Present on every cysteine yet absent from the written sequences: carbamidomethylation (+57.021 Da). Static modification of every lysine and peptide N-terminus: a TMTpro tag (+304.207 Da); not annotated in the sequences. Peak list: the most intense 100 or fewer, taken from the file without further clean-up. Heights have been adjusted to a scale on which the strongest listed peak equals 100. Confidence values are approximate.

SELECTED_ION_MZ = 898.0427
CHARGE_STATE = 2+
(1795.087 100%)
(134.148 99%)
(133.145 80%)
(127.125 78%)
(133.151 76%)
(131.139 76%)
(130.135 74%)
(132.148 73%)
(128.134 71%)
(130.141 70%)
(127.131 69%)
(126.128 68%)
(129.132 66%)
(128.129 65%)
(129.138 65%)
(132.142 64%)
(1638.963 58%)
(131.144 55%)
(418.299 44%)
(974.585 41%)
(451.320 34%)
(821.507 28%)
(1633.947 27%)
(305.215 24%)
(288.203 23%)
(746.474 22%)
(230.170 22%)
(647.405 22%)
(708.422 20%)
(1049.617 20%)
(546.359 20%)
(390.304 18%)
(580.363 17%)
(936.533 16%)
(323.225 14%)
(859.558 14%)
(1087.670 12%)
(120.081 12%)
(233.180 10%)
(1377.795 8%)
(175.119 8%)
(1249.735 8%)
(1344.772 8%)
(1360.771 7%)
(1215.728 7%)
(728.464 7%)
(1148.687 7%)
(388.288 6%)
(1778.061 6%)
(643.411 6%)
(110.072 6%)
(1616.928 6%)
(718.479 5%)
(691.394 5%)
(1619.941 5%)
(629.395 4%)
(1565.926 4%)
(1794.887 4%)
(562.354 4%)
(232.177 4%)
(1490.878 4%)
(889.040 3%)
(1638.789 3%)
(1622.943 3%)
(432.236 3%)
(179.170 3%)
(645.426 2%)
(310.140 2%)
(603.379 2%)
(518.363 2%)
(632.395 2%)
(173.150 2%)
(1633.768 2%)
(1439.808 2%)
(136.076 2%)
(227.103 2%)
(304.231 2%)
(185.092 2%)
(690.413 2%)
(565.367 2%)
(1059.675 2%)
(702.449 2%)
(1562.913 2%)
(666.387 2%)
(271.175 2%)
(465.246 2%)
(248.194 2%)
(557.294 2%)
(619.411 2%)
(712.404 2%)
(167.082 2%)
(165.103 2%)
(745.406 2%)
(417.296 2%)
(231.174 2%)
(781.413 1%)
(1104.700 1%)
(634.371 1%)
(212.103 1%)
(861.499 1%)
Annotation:
451.320 y1 +K
580.363 y2 +E
708.422 y3 +Q
821.507 y4 +I
936.533 y5 +D
1049.617 y6 +L
1148.687 y7 +V
1249.735 y8 +T
1377.795 y9 +Q
418.299 b1 +I
546.359 b2 +Q
647.405 b3 +T
746.474 b4 +V
859.558 b5 +L
974.585 b6 +D
1087.670 b7 +I
1215.728 b8 +Q
1344.772 b9 +E
562.354 y2-H2O
690.413 y3-H2O
691.394 y3-NH3
1360.771 y9-NH3
629.395 b3-H2O
728.464 b4-H2O
390.304 a1
518.363 a2
619.411 a3
718.479 a4
1059.675 a7
889.040 p-H2O^2
1795.087 p
305.215 cleaved tag
126.128 reporter ion
127.125 reporter ion
127.131 reporter ion
128.129 reporter ion
128.134 reporter ion
129.132 reporter ion
129.138 reporter ion
130.135 reporter ion
130.141 reporter ion
131.139 reporter ion
131.144 reporter ion
132.142 reporter ion
132.148 reporter ion
133.145 reporter ion
133.151 reporter ion
134.148 reporter ion
Rank 1: IQTVLDIQEK
Estimated confidence: very high, 99%
Alternative assignments: -
Chemical formula: C68[13C]14H141N15[15N]4O24
Calculated monoisotopic mass: 1794.0748 Da
Mass error: -2.2 ppm
Matched intensity: 85%
Cleavages seen: 9 of 9
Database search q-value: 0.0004
Protein: Ubiquitin carboxyl-terminal hydrolase 7 (USP7, A0A9F3W0C3)
Species: Python bivittatus
Observed mass: 1794.071 Da

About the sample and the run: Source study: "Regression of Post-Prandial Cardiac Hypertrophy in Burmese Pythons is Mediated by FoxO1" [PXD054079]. organism=Python bivittatus. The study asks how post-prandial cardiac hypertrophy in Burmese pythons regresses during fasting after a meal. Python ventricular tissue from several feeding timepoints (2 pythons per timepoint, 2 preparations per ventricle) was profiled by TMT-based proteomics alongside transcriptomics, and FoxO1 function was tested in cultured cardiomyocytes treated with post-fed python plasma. Recorded for this sample: material: heart ventricle tissue; mixed: pooled feeding timepoints (TMT multiplex). The peptides come from proteins digested with trypsin. The peptides were measured on Q Exactive HF-X. Processing: isotope clusters collapsed and converted to charge 1; other peaks left as measured.